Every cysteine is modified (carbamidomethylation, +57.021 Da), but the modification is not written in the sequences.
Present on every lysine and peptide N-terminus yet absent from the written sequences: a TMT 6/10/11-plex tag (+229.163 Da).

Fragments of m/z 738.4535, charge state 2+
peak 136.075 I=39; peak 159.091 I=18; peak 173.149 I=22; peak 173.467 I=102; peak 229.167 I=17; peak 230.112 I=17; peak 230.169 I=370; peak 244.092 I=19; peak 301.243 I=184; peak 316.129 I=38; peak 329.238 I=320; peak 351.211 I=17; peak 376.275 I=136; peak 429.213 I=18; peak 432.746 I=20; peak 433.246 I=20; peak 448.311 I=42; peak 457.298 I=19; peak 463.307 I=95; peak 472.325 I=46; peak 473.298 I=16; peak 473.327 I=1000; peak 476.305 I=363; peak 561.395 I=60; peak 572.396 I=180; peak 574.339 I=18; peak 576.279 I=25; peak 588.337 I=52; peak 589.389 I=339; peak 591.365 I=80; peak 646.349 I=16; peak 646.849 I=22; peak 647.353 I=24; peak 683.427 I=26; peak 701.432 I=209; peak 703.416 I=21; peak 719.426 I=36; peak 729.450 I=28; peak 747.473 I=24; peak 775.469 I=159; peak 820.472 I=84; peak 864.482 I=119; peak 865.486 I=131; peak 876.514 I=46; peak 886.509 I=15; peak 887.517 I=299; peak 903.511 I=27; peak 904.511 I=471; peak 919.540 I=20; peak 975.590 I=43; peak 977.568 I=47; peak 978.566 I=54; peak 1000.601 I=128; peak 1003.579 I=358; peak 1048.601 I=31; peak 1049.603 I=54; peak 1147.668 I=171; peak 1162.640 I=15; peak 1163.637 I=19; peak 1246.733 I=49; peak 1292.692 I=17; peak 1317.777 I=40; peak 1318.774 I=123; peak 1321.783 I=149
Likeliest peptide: VFIWEVPK (99%)
Precursor mass error: -2.0 ppm
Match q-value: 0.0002
Protein: Coronin (CTHT_0070970, G0SFI7)
Location: 106-113
Residues whose order the peaks leave open: none
Explained peaks:
| m/z | ion |
|---|---|
| 376.275 | y1 |
| 473.327 | y2 |
| 572.396 | y3 |
| 701.432 | y4 |
| 887.517 | y5 |
| 1000.601 | y6 |
| 1147.668 | y7 |
| 574.339 | y7^2+ |
| 329.238 | b1 |
| 476.305 | b2 |
| 589.389 | b3 |
| 775.469 | b4 |
| 904.511 | b5 |
| 1003.579 | b6 |
| 683.427 | y4-18 |
| 301.243 | a1 |
| 448.311 | a2 |
| 561.395 | a3 |
| 747.473 | a4 |
| 876.514 | a5 |
| 975.590 | a6 |
| 729.450 | parent-18^2+ |
| 316.129 | WE internal |
| 429.213 | IWE internal |
| 576.279 | FIWE internal |
| 159.091 | immonium W |
| 230.169 | tag ion |

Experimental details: The sample material stems from Thermochaetoides thermophila. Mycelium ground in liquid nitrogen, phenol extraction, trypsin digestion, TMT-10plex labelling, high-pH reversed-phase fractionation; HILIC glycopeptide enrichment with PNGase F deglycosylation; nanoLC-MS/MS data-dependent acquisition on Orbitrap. Sample conditions: strain: CGMCC 3.17990; material: mycelium; medium: CCM medium; time: 3 days growth; temperature: 30, 50 and 55 °C mixed in one TMT set; fraction: 3. The proteins were cleaved with trypsin. Instrument used: Q Exactive Plus. Fragmentation used: HCD.